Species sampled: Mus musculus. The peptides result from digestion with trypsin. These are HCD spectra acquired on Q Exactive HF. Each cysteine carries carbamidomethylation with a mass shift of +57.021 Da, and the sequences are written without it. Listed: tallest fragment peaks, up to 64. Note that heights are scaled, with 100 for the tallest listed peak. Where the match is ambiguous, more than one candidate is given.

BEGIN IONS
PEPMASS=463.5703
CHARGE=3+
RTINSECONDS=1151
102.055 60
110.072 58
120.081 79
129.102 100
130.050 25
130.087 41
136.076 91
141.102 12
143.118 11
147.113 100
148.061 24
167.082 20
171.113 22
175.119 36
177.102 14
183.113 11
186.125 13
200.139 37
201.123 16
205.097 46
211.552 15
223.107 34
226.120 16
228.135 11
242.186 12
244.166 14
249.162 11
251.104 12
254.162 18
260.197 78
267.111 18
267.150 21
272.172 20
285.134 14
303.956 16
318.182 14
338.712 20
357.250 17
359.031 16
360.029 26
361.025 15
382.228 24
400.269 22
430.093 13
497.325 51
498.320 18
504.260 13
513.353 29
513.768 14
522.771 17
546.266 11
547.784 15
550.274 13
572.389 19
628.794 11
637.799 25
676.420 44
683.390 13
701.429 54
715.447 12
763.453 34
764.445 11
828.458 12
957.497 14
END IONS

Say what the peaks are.
147.113: y1
244.166: y2
400.269: y3
497.325: y4
249.162: y4 2+
828.458: y7
957.497: y8
547.784: y9 2+
129.102: y1-H2O
130.087: y1-NH3
267.150: a2
102.055: imm(E)
110.072: imm(H)
120.081: imm(F)

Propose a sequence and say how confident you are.
- FFHETETPRPK, 0.99

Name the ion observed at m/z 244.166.
Assignment for m/z 244.166: y2, i.e. the last 2 residues (PK), charge 1+.

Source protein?
NADH dehydrogenase [ubiquinone] 1 alpha subcomplex subunit 6 (Ndufa6, Q9CQZ5), residues 109 to 119.

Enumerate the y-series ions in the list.
y1, y2, y3, y4, y7, y8 and y9.

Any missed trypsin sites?
None present.